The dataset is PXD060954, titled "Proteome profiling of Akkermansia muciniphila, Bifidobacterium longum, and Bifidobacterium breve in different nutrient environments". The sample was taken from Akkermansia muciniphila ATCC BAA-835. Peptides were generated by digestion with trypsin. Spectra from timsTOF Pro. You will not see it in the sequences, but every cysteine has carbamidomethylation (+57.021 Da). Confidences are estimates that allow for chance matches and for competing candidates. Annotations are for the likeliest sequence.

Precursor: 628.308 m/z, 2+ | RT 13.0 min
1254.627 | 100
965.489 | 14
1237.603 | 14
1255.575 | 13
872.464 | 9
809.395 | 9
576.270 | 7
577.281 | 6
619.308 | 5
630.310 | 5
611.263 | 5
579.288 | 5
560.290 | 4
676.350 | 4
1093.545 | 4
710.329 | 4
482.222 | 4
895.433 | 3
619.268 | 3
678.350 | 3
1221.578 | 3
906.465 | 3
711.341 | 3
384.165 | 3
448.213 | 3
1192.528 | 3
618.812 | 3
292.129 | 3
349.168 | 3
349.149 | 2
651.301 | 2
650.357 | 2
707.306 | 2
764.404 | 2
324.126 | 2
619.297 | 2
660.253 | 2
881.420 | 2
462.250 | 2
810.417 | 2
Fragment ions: 349.17 is y3+ | 462.25 is y4+ | 577.28 is y5+ | 619.31 is p-H2O++ | 676.35 is y6+ | 872.46 is y8+
Possible identities:
1. (-17.03)-QGNTPVVDLDSK (prob. 90%)
Modifications: cyclisation to pyroglutamate on the N-terminus; Monoisotopic mass: 1254.6092 Da; Explained intensity: 11%; Bonds covered: 5 of 11; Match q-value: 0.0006; Organism: Akkermansia muciniphila; Order not fixed by the main ion series: Q1-T4, P5-V6, D10-K12